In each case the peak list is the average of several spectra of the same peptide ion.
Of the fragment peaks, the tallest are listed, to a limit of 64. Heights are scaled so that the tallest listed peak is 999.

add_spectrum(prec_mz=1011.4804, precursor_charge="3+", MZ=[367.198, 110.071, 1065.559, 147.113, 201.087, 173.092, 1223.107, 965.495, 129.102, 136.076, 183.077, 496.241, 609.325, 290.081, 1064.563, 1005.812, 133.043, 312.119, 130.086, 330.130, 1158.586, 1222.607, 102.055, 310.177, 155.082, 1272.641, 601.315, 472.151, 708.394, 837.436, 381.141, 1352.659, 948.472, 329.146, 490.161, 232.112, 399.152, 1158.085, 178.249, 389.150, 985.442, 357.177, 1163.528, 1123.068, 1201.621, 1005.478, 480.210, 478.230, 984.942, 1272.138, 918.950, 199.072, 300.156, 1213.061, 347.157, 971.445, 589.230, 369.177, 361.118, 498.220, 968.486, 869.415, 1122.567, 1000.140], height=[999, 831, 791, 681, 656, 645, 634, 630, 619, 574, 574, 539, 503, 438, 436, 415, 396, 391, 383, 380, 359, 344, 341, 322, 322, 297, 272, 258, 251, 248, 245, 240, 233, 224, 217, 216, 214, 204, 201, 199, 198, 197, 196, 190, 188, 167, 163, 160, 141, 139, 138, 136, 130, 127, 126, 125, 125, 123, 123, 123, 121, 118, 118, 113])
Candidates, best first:
#1 EAEC(cam)VEADSGRLASELNHVQEVLEGYK, 99%
Modified residues: carbamidomethylation on C4
Elemental formula: C127H202N36O48S
Monoisotopic mass: 3031.4193 Da
Intensity explained: 80%
Bonds covered: 16 of 26
Residues the ladder does not order: E1-A2, D8-N17
Labelled peaks: 102.055 a1; 110.071 H immonium; 129.102 y1-H2O; 130.086 y1-NH3; 133.043 C(cam) immonium; 136.076 Y immonium; 147.113 y1; 173.092 a2; 183.077 b2-H2O; 201.087 b2; 290.081 int EC(cam); 300.156 int VEA; 310.177 y2; 312.119 b3-H2O; 330.130 b3; 357.177 int ELN; 361.118 int AEC(cam); 367.198 y3; 389.150 int EC(cam)V; 472.151 b4-H2O; 478.230 y4-H2O; 490.161 b4; 496.241 y4; 589.230 b5; 601.315 y10(2+); 609.325 y5; 708.394 y6; 837.436 y7; 948.472 y8-NH3; 965.495 y8; 984.942 b18(2+); 985.442 b18(2+) M+1; 1005.478 precursor-H2O(3+); 1005.812 precursor-NH3(3+); 1064.563 y9; 1122.567 y20(2+); 1123.068 y20(2+) M+1; 1158.085 y21(2+); 1158.586 y21(2+) M+1; 1201.621 y10; 1222.607 y22(2+); 1223.107 y22(2+) M+1; 1272.138 y23(2+); 1272.641 y23(2+) M+1

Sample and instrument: This sample is of Homo sapiens origin. Spectra were acquired by HCD fragmentation.